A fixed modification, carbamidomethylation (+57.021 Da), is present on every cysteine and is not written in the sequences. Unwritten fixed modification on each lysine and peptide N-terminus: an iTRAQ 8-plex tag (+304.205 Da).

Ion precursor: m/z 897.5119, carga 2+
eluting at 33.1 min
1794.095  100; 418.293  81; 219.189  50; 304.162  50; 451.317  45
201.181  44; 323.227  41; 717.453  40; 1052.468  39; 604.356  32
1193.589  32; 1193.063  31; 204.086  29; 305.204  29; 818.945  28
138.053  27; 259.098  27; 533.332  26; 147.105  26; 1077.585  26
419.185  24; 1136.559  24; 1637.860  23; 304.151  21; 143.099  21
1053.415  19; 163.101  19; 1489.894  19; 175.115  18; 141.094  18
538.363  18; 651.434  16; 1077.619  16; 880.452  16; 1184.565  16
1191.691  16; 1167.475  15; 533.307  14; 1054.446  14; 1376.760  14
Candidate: IADIPDVDLSK
Estimated confidence: confident, 98%
PTMs: only the fixed ones
Formula: C66[13C]14H136N18[15N]2O25
Calculated mass: 1793.0396 Da
Mass error: -16.9 ppm
Share of listed intensity explained: 21%
Backbone bonds with an ion: 5 of 10
Observed mass: 1793.009 Da
Peak identities:
1794.095  100 = ?; 418.293  81 = b1+; 219.189  50 = ?; 304.162  50 = ?; 451.317  45 = y1+
201.181  44 = ?; 323.227  41 = ?; 717.453  40 = b4+; 1052.468  39 = ?; 604.356  32 = b3+
1193.589  32 = ?; 1193.063  31 = ?; 204.086  29 = ?; 305.204  29 = ?; 818.945  28 = ?
138.053  27 = ?; 259.098  27 = ?; 533.332  26 = ?; 147.105  26 = ?; 1077.585  26 = ?
419.185  24 = ?; 1136.559  24 = ?; 1637.860  23 = ?; 304.151  21 = ?; 143.099  21 = ?
1053.415  19 = ?; 163.101  19 = ?; 1489.894  19 = ?; 175.115  18 = ?; 141.094  18 = ?
538.363  18 = ?; 651.434  16 = y3+; 1077.619  16 = y7+; 880.452  16 = ?; 1184.565  16 = ?
1191.691  16 = ?; 1167.475  15 = ?; 533.307  14 = ?; 1054.446  14 = ?; 1376.760  14 = y10+

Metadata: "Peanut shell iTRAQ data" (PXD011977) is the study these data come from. This one is from Arachis hypogaea. Conditions of this sample: run type: fraction series; material: shell; extract: high-pH reversed-phase peptide fraction; itraq channels: mixed treatment conditions. Protein cleavage by trypsin. Instrument for these spectra: TripleTOF 5600.